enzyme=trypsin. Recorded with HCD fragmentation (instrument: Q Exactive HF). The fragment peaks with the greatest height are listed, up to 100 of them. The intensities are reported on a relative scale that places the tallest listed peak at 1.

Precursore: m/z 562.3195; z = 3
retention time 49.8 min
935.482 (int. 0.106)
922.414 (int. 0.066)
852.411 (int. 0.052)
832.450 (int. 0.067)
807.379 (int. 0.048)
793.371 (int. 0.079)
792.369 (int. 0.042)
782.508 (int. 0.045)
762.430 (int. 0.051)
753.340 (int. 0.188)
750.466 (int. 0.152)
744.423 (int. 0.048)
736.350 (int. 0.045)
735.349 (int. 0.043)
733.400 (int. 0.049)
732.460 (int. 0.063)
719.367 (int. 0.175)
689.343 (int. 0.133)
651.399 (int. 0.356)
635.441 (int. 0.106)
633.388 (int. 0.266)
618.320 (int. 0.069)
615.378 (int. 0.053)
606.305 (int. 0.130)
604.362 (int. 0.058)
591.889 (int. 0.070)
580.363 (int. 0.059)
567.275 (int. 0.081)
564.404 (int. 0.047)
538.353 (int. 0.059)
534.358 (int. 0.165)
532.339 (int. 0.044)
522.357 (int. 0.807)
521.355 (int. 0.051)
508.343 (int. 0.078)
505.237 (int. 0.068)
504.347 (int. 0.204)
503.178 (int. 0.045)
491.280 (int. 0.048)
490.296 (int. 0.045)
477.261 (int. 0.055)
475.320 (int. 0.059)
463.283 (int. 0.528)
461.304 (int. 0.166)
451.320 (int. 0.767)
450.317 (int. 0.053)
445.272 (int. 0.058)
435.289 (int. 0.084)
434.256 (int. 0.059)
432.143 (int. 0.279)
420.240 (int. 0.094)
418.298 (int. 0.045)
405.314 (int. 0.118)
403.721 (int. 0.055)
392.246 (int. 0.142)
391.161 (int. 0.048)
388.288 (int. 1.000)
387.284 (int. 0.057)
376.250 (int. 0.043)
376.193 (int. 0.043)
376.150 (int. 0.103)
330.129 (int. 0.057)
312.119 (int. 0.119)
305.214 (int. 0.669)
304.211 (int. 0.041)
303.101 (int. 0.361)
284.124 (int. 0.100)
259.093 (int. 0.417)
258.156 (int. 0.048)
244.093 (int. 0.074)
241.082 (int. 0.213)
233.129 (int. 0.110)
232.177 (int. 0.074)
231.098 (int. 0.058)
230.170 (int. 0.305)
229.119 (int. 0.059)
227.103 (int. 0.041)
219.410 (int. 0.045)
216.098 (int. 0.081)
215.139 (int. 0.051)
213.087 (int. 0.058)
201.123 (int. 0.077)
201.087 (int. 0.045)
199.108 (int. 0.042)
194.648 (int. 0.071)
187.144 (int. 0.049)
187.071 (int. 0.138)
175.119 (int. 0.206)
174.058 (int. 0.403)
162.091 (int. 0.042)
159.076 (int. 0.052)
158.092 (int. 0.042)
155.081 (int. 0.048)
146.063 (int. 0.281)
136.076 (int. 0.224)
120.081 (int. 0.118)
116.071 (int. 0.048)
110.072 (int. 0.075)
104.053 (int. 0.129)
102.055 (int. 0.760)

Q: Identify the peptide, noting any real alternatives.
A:
- (+42.01)-MEEAK(+304.21)VEAK(+304.21) (confidence 0.99)

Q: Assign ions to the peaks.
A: {"451.320": "y1", "522.357": "y2", "651.399": "y3", "750.466": "y4", "591.889": "y5(2+)", "174.058": "b1", "303.101": "b2", "432.143": "b3", "503.178": "b4", "935.482": "b5", "504.347": "y2-H2O", "633.388": "y3-H2O", "732.460": "y4-H2O", "146.063": "a1", "312.119": "internal EEA-H2O", "330.129": "internal EEA", "762.430": "internal EEAK(+304.21)", "102.055": "Imm-E", "104.053": "Imm-M", "305.214": "tag ion"}

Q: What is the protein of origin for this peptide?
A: Guanosine deaminase (GSDA, Q94BU8), residues 1 to 9.

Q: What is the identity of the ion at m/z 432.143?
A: The ion b3 gives the peak at m/z 432.143; it corresponds to the first 3 residues (MEE), charge 1+.